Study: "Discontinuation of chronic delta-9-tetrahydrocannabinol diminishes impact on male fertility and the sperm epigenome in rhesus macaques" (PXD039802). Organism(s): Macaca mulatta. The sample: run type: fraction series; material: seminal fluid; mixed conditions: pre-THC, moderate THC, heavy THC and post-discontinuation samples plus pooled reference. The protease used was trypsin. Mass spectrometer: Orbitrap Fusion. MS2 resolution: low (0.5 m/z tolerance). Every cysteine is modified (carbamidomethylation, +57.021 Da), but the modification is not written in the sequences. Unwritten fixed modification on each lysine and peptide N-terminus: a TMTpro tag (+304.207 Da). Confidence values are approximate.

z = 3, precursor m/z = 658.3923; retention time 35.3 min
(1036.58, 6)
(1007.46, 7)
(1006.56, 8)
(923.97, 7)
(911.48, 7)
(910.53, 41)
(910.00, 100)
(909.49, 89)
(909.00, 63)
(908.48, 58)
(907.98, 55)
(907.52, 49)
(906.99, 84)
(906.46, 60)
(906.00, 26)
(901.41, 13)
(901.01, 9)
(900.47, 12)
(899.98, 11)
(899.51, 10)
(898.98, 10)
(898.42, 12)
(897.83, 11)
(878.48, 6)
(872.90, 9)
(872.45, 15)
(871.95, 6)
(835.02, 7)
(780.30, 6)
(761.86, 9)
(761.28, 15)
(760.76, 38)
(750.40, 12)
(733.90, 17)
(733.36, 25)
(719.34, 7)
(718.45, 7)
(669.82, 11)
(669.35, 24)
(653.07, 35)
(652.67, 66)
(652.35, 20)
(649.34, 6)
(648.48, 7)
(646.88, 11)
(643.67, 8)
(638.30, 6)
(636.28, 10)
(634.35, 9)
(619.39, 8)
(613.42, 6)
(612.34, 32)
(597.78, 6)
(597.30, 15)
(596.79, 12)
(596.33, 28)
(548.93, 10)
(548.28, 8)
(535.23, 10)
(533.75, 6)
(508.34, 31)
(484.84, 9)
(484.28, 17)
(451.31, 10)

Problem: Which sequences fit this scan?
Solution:
1. KTEGAQNQGK - 0.99

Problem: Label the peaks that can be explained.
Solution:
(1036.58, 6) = ?
(1007.46, 7) = ?
(1006.56, 8) = ?
(923.97, 7) = ?
(911.48, 7) = ?
(910.53, 41) = ?
(910.00, 100) = ?
(909.49, 89) = ?
(909.00, 63) = ?
(908.48, 58) = ?
(907.98, 55) = ?
(907.52, 49) = ?
(906.99, 84) = ?
(906.46, 60) = ?
(906.00, 26) = ?
(901.41, 13) = ?
(901.01, 9) = ?
(900.47, 12) = ?
(899.98, 11) = ?
(899.51, 10) = ?
(898.98, 10) = ?
(898.42, 12) = ?
(897.83, 11) = ?
(878.48, 6) = y5
(872.90, 9) = ?
(872.45, 15) = ?
(871.95, 6) = ?
(835.02, 7) = ?
(780.30, 6) = ?
(761.86, 9) = ?
(761.28, 15) = ?
(760.76, 38) = ?
(750.40, 12) = y4
(733.90, 17) = b8++
(733.36, 25) = ?
(719.34, 7) = ?
(718.45, 7) = ?
(669.82, 11) = ?
(669.35, 24) = b7++
(653.07, 35) = ?
(652.67, 66) = p-H2O+++
(652.35, 20) = ?
(649.34, 6) = ?
(648.48, 7) = ?
(646.88, 11) = ?
(643.67, 8) = ?
(638.30, 6) = ?
(636.28, 10) = y3
(634.35, 9) = ?
(619.39, 8) = ?
(613.42, 6) = ?
(612.34, 32) = b6++
(597.78, 6) = ?
(597.30, 15) = ?
(596.79, 12) = ?
(596.33, 28) = ?
(548.93, 10) = ?
(548.28, 8) = b5++
(535.23, 10) = ?
(533.75, 6) = ?
(508.34, 31) = y2
(484.84, 9) = ?
(484.28, 17) = b3++
(451.31, 10) = y1